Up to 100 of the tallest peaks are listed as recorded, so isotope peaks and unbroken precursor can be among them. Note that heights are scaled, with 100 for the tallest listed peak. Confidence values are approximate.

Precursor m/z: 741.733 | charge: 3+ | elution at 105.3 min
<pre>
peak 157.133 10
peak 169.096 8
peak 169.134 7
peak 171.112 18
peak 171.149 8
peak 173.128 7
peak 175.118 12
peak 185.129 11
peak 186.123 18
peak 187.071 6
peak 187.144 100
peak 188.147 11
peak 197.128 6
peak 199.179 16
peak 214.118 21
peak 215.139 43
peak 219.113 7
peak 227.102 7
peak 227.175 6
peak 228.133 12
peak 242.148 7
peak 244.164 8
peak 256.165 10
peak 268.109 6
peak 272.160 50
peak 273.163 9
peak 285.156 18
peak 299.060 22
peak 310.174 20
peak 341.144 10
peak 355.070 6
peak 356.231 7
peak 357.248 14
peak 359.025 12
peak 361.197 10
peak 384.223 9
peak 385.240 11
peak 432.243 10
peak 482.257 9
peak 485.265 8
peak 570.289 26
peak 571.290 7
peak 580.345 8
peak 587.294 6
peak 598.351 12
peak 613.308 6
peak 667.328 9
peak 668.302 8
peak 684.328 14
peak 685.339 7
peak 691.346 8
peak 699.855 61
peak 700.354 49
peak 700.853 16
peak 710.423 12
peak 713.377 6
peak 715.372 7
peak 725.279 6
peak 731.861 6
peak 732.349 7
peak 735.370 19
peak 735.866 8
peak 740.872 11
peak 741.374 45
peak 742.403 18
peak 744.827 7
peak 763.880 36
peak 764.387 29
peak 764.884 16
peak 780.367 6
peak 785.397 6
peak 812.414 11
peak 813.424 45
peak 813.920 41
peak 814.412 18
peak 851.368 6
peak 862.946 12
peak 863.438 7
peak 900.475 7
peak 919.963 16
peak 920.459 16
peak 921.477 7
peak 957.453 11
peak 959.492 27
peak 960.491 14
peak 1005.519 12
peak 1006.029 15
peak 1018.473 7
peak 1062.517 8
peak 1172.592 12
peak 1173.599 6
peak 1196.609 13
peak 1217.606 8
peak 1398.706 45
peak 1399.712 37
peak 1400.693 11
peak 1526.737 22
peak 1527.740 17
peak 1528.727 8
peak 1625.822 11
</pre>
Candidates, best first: {"TLGINVVGAPENVFKNPYYK": 0.99}
Mods: none
Theoretical neutral mass: 2222.1736 Da
Intensity explained: 69%
Bonds covered: 14 of 19
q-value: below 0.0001
From protein: Ferrichrome ABC transporter ferrichrome-binding lipoprotein (BATR1942_14595, A0ABM5M103)
Taxon: Bacillus atrophaeus
Precursor neutral mass: 2222.177 Da
Matched peaks:
m/z 187.144: a2
m/z 699.855: y11 2+
m/z 272.160: b3
m/z 700.354: y11 2+ iso1
m/z 1398.706: y11
m/z 813.424: y14 2+
m/z 215.139: b2
m/z 813.920: y14 2+ iso1
m/z 1399.712: y11 iso1
m/z 763.880: y13 2+
m/z 764.387: y13 2+ iso1
m/z 959.492: y7
m/z 570.289: y4
m/z 1526.737: y13
m/z 214.118: internal-NV
m/z 310.174: y2
m/z 735.370: y12 2+
m/z 285.156: internal-GIN
m/z 171.112: internal-LG
m/z 186.123: internal-NV-CO
m/z 1527.740: y13 iso1
m/z 700.853: y11 2+ iso2
m/z 764.884: y13 2+ iso2
m/z 919.963: y16 2+
m/z 920.459: y16 2+ iso1
m/z 357.248: a4
m/z 684.328: y5
m/z 960.491: y7 iso1
m/z 1172.592: y9
m/z 862.946: y15 2+
m/z 598.351: b6
m/z 228.133: internal-IN
m/z 1625.822: y14
m/z 812.414: y6
m/z 385.240: b4
m/z 188.147: a2 iso1
m/z 256.165: internal-VVG
m/z 341.144: internal-PEN
m/z 384.223: internal-GINV
m/z 482.257: b5-NH3
m/z 273.163: b3 iso1
m/z 169.096: internal-AP
m/z 244.164: a3
m/z 580.345: b6-H2O
m/z 735.866: y12 2+ iso1
m/z 691.346: y11-NH3 2+
m/z 715.372: internal-PENVFK
m/z 227.102: internal-PE
m/z 571.290: y4 iso1
m/z 1173.599: y9 iso1
m/z 197.128: b2-H2O

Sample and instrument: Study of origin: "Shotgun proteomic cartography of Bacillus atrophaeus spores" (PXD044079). Organism of origin: Bacillus atrophaeus ATCC 9372. The digesting enzyme was trypsin. Instrument: Q Exactive HF.